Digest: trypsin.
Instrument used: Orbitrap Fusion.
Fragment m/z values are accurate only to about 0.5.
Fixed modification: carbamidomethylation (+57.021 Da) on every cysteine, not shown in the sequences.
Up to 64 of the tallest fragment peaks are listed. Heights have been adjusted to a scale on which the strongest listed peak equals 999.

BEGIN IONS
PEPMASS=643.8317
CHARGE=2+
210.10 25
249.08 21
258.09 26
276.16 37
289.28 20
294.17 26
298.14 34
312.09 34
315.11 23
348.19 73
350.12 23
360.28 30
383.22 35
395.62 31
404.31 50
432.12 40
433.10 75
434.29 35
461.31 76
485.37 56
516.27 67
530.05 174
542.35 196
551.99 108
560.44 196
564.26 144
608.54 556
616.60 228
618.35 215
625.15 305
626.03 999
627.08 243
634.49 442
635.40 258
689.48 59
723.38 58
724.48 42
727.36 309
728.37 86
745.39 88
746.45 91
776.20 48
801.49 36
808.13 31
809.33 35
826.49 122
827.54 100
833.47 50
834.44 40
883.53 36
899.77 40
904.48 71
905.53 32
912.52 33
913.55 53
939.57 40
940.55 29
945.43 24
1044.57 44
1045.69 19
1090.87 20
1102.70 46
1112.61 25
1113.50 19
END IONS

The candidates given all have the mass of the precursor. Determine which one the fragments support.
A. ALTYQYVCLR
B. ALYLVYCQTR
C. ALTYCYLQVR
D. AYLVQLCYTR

Candidate B. A count of matched b and y ions gives 4 for A, 15 for B, 4 for C and 5 for D.

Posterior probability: 99%
Fragment assignments: 258.09 -> y2-H2O, 276.16 -> y2, 348.19 -> b3, 404.31 -> y3, 461.31 -> b4, 542.35 -> b5-H2O, 551.99 -> y8++, 560.44 -> b5, 564.26 -> y4, 608.54 -> y9++, 634.49 -> prec-H2O++, 723.38 -> b6, 727.36 -> y5, 728.37 -> y5 13C, 809.33 -> y6-NH3, 826.49 -> y6, 883.53 -> b7, 939.57 -> y7, 940.55 -> y7 13C, 1102.70 -> y8, 1112.61 -> b9, 1113.50 -> b9 13C